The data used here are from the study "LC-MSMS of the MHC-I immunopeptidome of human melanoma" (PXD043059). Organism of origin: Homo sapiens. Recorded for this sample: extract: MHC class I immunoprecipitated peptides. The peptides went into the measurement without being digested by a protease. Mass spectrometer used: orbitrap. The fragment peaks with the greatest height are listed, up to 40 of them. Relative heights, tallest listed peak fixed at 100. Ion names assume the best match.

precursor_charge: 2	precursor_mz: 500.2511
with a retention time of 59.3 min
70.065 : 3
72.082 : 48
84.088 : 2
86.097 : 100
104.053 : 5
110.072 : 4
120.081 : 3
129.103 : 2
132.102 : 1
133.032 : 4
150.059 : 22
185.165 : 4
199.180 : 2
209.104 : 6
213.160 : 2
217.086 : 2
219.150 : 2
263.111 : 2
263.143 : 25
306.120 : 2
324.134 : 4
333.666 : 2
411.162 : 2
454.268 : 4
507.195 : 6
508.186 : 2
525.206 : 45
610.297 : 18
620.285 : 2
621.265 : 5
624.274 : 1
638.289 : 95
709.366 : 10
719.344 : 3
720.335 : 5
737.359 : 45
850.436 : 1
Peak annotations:
150.059,y(1) +M
263.143,y(2) +I
209.104,b(2) +HA
324.134,b(3) +D
411.162,b(4) +S
525.206,b(5) +N
263.111,b(5)^2+
638.289,b(6) +I
737.359,b(7) +V
850.436,b(8) +I
306.120,b(3)-18
507.195,b(5)-18
508.186,b(5)-17
620.285,b(6)-18
621.265,b(6)-17
719.344,b(7)-18
720.335,b(7)-17
610.297,a(6)
709.366,a(7)
185.165,int. IV-28
213.160,int. IV
72.082,imm V
86.097,imm L/I
104.053,imm M
110.072,imm H
Interpretation: HADSNIVIM [0.99]
Molecular formula: C42H70N12O14S
Calculated monoisotopic mass: 998.4855 Da
Precursor mass error: +2.1 ppm
Explained intensity: 94%
Cleavages seen: 7 of 8
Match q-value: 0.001